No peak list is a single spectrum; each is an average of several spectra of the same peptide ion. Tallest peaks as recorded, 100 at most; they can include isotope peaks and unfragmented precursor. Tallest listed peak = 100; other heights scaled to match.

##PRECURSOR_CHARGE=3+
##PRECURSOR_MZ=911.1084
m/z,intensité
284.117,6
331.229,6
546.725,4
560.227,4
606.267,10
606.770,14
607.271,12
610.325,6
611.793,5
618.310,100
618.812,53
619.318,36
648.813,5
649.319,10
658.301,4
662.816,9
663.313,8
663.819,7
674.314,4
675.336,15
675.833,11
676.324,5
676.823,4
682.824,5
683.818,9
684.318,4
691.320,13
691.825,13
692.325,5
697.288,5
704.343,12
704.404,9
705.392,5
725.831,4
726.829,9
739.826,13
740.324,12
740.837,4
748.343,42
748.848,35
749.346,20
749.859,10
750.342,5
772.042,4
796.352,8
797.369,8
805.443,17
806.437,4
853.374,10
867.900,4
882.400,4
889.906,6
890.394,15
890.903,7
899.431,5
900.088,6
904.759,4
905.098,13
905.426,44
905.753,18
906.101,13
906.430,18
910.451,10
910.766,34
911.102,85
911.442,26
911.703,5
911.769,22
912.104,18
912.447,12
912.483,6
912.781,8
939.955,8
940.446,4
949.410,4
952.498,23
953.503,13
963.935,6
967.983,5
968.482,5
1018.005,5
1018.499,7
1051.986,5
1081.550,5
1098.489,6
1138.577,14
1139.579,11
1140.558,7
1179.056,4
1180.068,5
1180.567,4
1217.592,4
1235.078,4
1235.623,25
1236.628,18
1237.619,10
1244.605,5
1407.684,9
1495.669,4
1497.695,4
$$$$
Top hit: LMEGEHVGPFNLGN(deam)PGEFTMLELAK
How sure: likely
Alternatives: LMEGEHVGPFN(deam)LGNPGEFTMLELAK, long shot
Peak annotations for the first candidate:
  284.117 internal PGE
  331.229 y3+
  560.227 b5+
  606.267 b11++
  606.770 b11++ isotope
  607.271 b11++ 2nd isotope
  618.310 y11++
  618.812 y11++ isotope
  619.318 y11++ 2nd isotope
  662.816 b12++
  663.313 b12++ isotope
  663.819 b12++ 2nd isotope
  682.824 b13-NH3++
  691.320 b13++
  691.825 b13++ isotope
  692.325 b13++ 2nd isotope
  697.288 b6+
  704.343 y13++
  704.404 y6+
  739.826 b14-H2O++
  740.324 b14-H2O++ isotope
  740.837 b14-H2O++ 2nd isotope
  796.352 b7+
  797.369 b15++
  805.443 y7+
  806.437 y7+ isotope
  853.374 b8+
  882.400 y16-H2O++
  890.394 b17++
  890.903 b17++ isotope
  905.098 prec-H2O+++
  905.426 prec-NH3+++
  905.753 prec-NH3+++ isotope
  906.101 prec-NH3+++ 2nd isotope
  906.430 prec-NH3+++ 3rd isotope
  911.102 prec+++
  911.442 prec+++ isotope
  911.769 prec+++ 2nd isotope
  912.104 prec+++ 3rd isotope
  939.955 y17++
  940.446 y17++ isotope
  952.498 y8+
  953.503 y8+ isotope
  963.935 b18++
  1018.005 y19++
  1018.499 y19++ isotope
  1081.550 y9+
  1138.577 y10+
  1139.579 y10+ isotope
  1217.592 y11-H2O+
  1235.078 y23-H2O++
  1235.623 y11+
  1236.628 y11+ isotope
  1237.619 y11+ 2nd isotope
  1407.684 y13+

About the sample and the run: Sample organism: Zea mays. Peptide fragmentation: CID.